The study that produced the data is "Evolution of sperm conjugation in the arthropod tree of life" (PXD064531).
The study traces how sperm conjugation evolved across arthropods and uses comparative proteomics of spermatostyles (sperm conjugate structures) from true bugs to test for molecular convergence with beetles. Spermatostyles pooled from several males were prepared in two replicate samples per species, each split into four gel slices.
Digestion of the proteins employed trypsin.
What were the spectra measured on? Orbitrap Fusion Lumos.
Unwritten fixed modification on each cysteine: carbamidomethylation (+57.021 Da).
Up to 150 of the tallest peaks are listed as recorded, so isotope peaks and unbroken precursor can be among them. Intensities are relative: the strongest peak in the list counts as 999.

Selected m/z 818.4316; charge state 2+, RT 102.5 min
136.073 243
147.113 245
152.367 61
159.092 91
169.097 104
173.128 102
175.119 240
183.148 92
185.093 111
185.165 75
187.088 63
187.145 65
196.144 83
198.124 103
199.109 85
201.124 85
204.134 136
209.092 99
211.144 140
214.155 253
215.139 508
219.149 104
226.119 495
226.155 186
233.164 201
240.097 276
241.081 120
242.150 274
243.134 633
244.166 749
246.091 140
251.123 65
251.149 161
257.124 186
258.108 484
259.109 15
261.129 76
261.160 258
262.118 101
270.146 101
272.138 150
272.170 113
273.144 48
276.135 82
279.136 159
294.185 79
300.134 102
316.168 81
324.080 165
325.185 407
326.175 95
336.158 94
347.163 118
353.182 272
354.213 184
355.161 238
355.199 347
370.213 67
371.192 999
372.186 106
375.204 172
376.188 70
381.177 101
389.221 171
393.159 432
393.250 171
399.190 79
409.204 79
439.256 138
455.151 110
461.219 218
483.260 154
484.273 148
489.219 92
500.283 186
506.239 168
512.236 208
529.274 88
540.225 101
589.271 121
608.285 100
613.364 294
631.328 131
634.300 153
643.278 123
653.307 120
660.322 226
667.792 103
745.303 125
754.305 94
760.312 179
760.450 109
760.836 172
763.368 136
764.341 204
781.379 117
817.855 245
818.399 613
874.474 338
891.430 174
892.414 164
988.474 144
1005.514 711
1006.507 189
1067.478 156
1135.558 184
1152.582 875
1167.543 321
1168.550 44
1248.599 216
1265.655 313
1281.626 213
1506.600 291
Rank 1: IEQLFMNFLQQPK, probability 99%
Precursor error: -0.2 ppm
Share of listed intensity explained: 37%
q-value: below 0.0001
Source protein: IQ motif and ubiquitin-like domain-containing protein (g.24418, A0A1B6EU80)
Location: 297-309
Observed mass: 1634.849 Da
Stretches of unproven order: I1-E2, N7-F8
Labelled peaks: {"147.113": "y1", "244.166": "y2", "500.283": "y4", "613.364": "y5", "874.474": "y7", "1005.514": "y8", "1152.582": "y9", "1265.655": "y10", "243.134": "b2", "371.192": "b3", "484.273": "b4", "226.155": "y2-H2O", "354.213": "y3-H2O", "355.199": "y3-NH3", "483.260": "y4-NH3", "1135.558": "y9-NH3", "353.182": "b3-H2O", "215.139": "a2", "375.204": "internal NFL", "393.159": "internal FMN", "506.239": "internal LFMN", "540.225": "internal FMNF"}